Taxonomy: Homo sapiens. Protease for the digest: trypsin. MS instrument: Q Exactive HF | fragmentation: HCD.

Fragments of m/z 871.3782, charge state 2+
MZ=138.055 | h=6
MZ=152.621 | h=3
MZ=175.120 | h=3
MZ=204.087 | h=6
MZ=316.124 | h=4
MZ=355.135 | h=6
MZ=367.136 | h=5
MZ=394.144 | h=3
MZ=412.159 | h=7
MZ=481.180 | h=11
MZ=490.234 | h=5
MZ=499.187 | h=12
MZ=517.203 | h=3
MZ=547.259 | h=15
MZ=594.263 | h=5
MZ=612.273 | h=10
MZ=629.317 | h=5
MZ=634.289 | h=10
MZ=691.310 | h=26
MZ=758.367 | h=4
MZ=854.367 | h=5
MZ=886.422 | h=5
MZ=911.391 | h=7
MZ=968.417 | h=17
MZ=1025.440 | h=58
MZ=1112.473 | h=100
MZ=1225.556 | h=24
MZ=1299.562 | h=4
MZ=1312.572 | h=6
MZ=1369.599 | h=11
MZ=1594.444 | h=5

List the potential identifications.
GGSGGGGSISGGGYGSGGGSGGR
Est. probability: 99%

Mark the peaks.
175.120	y1
490.234	y6
547.259	y7
634.289	y8
691.310	y9
854.367	y10
911.391	y11
968.417	y12
1025.440	y13
1112.473	y14
1225.556	y15
1312.572	y16
1369.599	y17
316.124	b5
517.203	b8
355.135	b6-H2O
412.159	b7-H2O
499.187	b8-H2O
612.273	b9-H2O

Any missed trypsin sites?
Missed sites: 0.